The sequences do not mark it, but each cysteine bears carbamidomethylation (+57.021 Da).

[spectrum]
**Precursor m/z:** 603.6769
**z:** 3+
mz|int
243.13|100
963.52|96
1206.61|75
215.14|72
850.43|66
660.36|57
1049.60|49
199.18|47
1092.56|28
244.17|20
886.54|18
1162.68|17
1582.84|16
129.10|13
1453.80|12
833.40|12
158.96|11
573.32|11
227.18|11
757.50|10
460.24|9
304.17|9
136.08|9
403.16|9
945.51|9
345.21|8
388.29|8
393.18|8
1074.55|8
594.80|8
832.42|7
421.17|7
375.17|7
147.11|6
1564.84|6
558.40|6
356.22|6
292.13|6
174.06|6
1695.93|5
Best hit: IIESGFIYEAQGILKK
How sure: 99%
Other possibilities: n/a
PTMs: none | Elemental formula: C85H137N19O24 | Calculated monoisotopic mass: 1808.0084 Da | Precursor error: +0.3 ppm | Share of listed intensity explained: 28% | Backbone bonds with an ion: 10 of 15 | From protein: Uncharacterized protein (NCAV_0582, A0A2K5AQ74) | Order not fixed by the main ion series: S4-F6, A10-Q11, G12-I13, L14-K15
Peak labels:
m/z 129.10: y(1)-H2O
m/z 136.08: Imm-Y
m/z 147.11: y(1)
m/z 199.18: a(2)
m/z 227.18: b(2)
m/z 292.13: internal SGF
m/z 356.22: b(3)
m/z 388.29: y(3)
m/z 421.17: internal ESGF
m/z 558.40: y(5)
m/z 757.50: y(7)
m/z 886.54: y(8)
m/z 1049.60: y(9)
m/z 1162.68: y(10)
m/z 1453.80: y(13)
m/z 1564.84: y(14)-H2O
m/z 1582.84: y(14)
m/z 1695.93: y(15)

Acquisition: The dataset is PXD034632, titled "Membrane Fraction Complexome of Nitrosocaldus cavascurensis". The sample derives from Candidatus Nitrosocaldus cavascurensis. The sample: material: cell membrane fraction; medium: freshwater medium with 1 mM ammonium chloride and 1 mM pyruvate; setting: bioreactor batch culture at 68 °C, pH 7.0; extract: n-dodecyl-beta-D-maltoside solubilized membrane proteins, blue-native PAGE gel bands. Peptides were generated by digestion with trypsin. Measured on Q Exactive HF. These are deconvoluted peaks, so an ion of higher charge, the precursor included, can appear at its 1+ m/z.